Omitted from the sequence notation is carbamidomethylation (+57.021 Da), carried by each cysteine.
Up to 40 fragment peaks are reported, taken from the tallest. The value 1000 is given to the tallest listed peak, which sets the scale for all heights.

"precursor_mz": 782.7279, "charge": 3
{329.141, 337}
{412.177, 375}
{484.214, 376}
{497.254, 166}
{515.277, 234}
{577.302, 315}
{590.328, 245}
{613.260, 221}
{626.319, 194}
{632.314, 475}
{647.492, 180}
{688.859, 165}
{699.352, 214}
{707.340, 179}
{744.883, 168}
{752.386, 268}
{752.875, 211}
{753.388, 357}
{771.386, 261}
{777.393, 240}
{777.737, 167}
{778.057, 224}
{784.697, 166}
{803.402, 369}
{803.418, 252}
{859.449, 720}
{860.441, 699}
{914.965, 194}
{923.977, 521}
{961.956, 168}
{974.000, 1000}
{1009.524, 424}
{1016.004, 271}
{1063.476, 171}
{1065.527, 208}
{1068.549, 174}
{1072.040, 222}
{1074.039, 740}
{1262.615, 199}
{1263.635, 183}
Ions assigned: {"590.328": "y5", "753.388": "y6", "1262.615": "y10", "752.386": "y12++", "859.449": "y14++", "974.000": "y16++", "1009.524": "y17++", "1074.039": "y18++", "329.141": "b3", "914.965": "y15-NH3++", "1065.527": "y18-NH3++"}
What it could be:
1. AQEATQLTQLPHFQYQAIMK	highly likely
Mods: none
Measured neutral mass: 2345.162 Da

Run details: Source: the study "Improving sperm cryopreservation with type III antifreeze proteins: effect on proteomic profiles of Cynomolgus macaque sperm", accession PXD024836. The sample: organism: Macaca fascicularis; material: sperm. Digestion enzyme: trypsin. Spectra were acquired on timsTOF Pro.